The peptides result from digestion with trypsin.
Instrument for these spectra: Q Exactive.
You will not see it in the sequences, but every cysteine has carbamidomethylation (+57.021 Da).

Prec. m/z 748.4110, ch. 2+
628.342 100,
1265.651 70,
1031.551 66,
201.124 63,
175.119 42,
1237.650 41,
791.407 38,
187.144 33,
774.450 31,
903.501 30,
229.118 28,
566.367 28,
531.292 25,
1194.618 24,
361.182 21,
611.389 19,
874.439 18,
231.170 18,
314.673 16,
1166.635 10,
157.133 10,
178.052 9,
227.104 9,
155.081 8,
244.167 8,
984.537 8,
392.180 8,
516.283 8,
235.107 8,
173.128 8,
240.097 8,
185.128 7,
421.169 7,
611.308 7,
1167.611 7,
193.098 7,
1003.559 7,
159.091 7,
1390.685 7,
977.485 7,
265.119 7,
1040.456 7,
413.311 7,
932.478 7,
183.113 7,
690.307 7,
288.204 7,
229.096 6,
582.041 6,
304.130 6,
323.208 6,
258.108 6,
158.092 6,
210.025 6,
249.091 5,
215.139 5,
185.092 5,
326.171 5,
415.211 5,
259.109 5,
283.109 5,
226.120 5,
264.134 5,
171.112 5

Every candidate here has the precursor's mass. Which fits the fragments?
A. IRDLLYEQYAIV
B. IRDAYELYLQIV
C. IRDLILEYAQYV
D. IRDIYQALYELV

IRDLLYEQYAIV, candidate A. Ion types: b and y; matched: 8 for A, 2 for B, 1 for C and 2 for D.

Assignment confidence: 0.99
Interpreted peaks:
y2	231.170
internal-YEQ	421.169
b8++	516.283
b5	611.389
b6	774.450
b7	903.501
a8	1003.559
b8	1031.551
b9	1194.618
b10	1265.651